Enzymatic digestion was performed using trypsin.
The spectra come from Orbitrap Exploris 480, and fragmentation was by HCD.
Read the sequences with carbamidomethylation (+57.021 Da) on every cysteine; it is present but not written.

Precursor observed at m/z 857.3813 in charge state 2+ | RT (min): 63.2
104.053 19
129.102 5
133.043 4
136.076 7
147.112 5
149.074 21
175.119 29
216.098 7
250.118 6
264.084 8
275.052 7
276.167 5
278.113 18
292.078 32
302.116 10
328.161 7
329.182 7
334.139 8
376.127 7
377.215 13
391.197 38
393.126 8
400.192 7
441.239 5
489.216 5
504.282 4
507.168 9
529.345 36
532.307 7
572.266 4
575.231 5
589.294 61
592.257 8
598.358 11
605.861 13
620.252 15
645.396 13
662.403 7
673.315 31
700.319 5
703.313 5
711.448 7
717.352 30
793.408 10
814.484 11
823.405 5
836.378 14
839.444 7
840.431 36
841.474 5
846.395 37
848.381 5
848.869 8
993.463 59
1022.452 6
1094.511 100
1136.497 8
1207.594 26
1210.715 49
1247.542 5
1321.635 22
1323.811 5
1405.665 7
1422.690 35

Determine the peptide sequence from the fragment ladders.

With a charge of 2+, the precursor at m/z 857.3813 amounts to 1712.748 Da as a neutral molecule.

The y series goes from the C-terminus, and its starting value is water plus a proton (19.018):
y1 175.119: +156.101 = R
y2 276.167: +101.048 = T
y3 377.215: +101.048 = T
y5 589.294: +212.079 = a gap, perhaps D + P
y6 717.352: +128.058 = Q
y7 846.395: +129.043 = E
y8 993.463: +147.068 = F
y9 1094.511: +101.048 = T
y10 1207.594: +113.083 = L/I
y11 1321.635: +114.041 = N
y12 1422.690: +101.055 = T
From the final y ion to the whole peptide (MH+): 291.07 = a gap, perhaps C(+57.02) + M

The b ladder begins at 1.007 (a proton) and is read from the N-terminus:
b2 292.078: +291.071 = a gap, perhaps C(+57.02) + M
b3 393.126: +101.048 = T
b4 507.168: +114.042 = N
b5 620.252: +113.084 = L/I

Combined: [gap 291.071]TNLTFEQ[gap 212.079]TTR. These steps give only the mass of each gap. Any L could be I.

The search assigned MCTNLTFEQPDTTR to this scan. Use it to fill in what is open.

291.071: MC[+57.0215], 291.071 by calculation
212.079: PD, 212.080 by calculation
The peptide's calculated mass is 1712.750 Da.

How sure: 99%
Annotation:
175.119,y1
276.167,y2
377.215,y3
589.294,y5
717.352,y6
846.395,y7
993.463,y8
1094.511,y9
1207.594,y10
1321.635,y11
1422.690,y12
292.078,b2
393.126,b3
507.168,b4
620.252,b5
572.266,y5-17
700.319,y6-17
1405.665,y12-17
264.084,a2
592.257,a5
848.381,precursor-18^2+
848.869,precursor-17^2+
216.098,int TN
329.182,int TNL
376.127,int CTN
104.053,immonium M
133.043,immonium C(cam)